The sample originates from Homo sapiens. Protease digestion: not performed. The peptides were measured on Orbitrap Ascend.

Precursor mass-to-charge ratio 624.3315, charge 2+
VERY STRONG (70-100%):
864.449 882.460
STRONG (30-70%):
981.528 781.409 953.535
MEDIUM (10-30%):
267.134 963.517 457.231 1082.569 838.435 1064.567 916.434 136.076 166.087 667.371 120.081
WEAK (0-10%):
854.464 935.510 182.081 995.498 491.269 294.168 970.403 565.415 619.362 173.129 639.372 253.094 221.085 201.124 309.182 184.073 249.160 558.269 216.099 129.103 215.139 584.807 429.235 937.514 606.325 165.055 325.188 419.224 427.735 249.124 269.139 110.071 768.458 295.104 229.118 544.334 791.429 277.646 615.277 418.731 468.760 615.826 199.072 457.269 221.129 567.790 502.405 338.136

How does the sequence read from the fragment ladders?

Precursor neutral mass is 1246.648 Da (m/z 624.3315, charge state 2+).

y series, C-terminal residue first, counted from water plus a proton (19.018):
y1 166.087: +147.069 = F
y2 267.134: +101.047 = T
y(n) 791.429: +524.295 = a stretch that the mass alone does not identify
From the last y ion to the whole peptide (MH+): 456.23 = a stretch that the mass alone does not identify

b fragments, read from the N-terminus, starting with one proton (1.007):
b2 294.168: +293.161 = a gap that may be H + R (this step gives no order)
b3 457.231: +163.063 = Y
b5 667.371: +210.140 = a gap that may be L/I + P (this step gives no order)
b6 781.409: +114.038 = N
b7 882.460: +101.051 = T
b8 981.528: +99.068 = V
b9 1082.569: +101.041 = T
MH+ minus water minus the last b ion: 147.08 = F

Result: [293.161 Da]Y[210.140 Da]NTVTF, incomplete where a mass is shown.

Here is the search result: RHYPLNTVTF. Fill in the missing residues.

293.161 = RH (calculated 293.160)
210.140 = PL (calculated 210.137)
Whole peptide: calculated 1246.646 Da, measured 1246.648.

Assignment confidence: 99%
Fragment matches: b(7)-H2O 864.449, b(7) 882.460, b(8) 981.528, b(6) 781.409, a(8) 953.535, y(2) 267.134, b(8)-H2O 963.517, b(3) 457.231, b(9) 1082.569, b(9)-H2O 1064.567, Y immonium 136.076, y(1) 166.087, b(5) 667.371, F immonium 120.081, a(7) 854.464, b(8)++ 491.269, b(2) 294.168, internal-TV-CO 173.129, a(5) 639.372, internal-TV 201.124, internal-NT 216.099, a(3) 429.235, internal-PLN 325.188, y(2)-H2O 249.124, H immonium 110.071, y(7) 791.429